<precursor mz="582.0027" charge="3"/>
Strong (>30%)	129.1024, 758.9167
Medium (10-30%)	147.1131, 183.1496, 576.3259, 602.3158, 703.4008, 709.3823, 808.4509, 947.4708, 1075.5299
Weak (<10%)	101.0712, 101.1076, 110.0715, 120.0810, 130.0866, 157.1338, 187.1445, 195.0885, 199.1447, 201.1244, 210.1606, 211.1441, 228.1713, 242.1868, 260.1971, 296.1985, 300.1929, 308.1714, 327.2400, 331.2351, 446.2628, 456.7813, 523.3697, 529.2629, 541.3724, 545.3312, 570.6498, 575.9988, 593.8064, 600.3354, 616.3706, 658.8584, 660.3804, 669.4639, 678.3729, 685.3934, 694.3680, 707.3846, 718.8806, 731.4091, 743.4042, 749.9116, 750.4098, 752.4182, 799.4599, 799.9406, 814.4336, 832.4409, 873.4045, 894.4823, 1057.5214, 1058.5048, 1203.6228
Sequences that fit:
#1 KVVTIKQDESAVDALK | 0.99
PTMs: none
Chemical formula: C76H134N20O26
Precursor mass error: +4.8 ppm
Bonds covered: 15 of 15
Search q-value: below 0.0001
Observed mass: 1742.986 Da
Residues the ladder does not order: none
Matched peaks: imm. Q 101.07, a1+ 101.11, y1-H2O+ 129.10, y1-NH3+ 130.09, y1+ 147.11, internal-VV 199.14, internal-VT 201.12, b2-H2O+ 210.16, b2-NH3+ 211.14, b2+ 228.17, y2-H2O+ 242.19, y2+ 260.20, internal-VVT 300.19, b3+ 327.24, y3+ 331.24, y4+ 446.26, b8++ 456.78, y10-H2O++ 529.26, b5+ 541.37, y5+ 545.33, precursor-H2O+++ 576.00, precursor-NH3+++ 576.33, y11-NH3++ 593.81, b11++ 600.34, y11++ 602.32, y6+ 616.37, y12++ 658.86, b6+ 669.46, y7-H2O+ 685.39, y7+ 703.40, b13++ 707.38, y13++ 709.38, y14-H2O++ 749.91, y14-NH3++ 750.41, y14++ 758.92, y15-NH3++ 799.94, y15++ 808.45, y8-H2O+ 814.43, y8+ 832.44, y9+ 947.47, y10-H2O+ 1057.52, y10-NH3+ 1058.50, y10+ 1075.53, y11+ 1203.62

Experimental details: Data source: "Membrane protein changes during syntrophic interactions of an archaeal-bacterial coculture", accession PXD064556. Organisms in this study: Nitratidesulfovibrio vulgaris str. Hildenborough and Methanococcus maripaludis S2. The sample: treatment: monoculture; material: whole cells; medium: CCMA medium, anaerobic, 37 °C; time: stationary phase. Enzyme used for proteolysis: trypsin. Fragmentation was carried out by HCD, with Orbitrap Exploris 480 as the instrument.